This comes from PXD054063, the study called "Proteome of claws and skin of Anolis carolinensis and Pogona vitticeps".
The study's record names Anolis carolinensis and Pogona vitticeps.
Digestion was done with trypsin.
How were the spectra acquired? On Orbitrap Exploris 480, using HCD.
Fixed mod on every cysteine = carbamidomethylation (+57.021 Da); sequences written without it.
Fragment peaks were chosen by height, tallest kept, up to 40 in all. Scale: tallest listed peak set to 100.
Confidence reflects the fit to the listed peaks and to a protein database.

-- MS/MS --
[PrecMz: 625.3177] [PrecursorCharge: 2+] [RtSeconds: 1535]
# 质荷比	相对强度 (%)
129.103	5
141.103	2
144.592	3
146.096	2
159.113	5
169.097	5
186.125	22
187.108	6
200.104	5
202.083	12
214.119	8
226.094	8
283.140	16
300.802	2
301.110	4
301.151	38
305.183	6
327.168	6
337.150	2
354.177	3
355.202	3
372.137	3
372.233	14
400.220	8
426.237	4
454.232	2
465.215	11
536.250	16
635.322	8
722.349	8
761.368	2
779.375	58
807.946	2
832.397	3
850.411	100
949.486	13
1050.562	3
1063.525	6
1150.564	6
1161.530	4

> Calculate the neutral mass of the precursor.
(m/z − 1.00728) × 2 = 1248.621 Da.

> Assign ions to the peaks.
129.103 (y1-H2O), 159.113 (a2), 169.097 (b2-H2O), 186.125 (internal-NV-CO), 187.108 (b2), 202.083 (internal-SN), 214.119 (internal-NV), 283.140 (b3-H2O), 301.151 (b3), 305.183 (y3), 400.220 (b4), 454.232 (b5-NH3), 465.215 (y4), 536.250 (y5), 635.322 (y6), 722.349 (y7), 761.368 (y8-H2O), 779.375 (y8), 832.397 (y9-H2O), 850.411 (y9), 949.486 (y10), 1063.525 (y11), 1150.564 (y12)

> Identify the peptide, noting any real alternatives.
VSNVAGSVACSAK, confident

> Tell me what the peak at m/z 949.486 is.
Identity of m/z 949.486: y10 - the last 10 residues (VAGSVACSAK), charge 1+.

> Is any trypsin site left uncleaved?
No site was missed.

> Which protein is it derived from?
Titin (TTN, A0ABM5EUM0, Pogona vitticeps), residues 5474 to 5486.

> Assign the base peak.
m/z 850.411, ion y9, the last 9 residues (AGSVACSAK), charge 1+.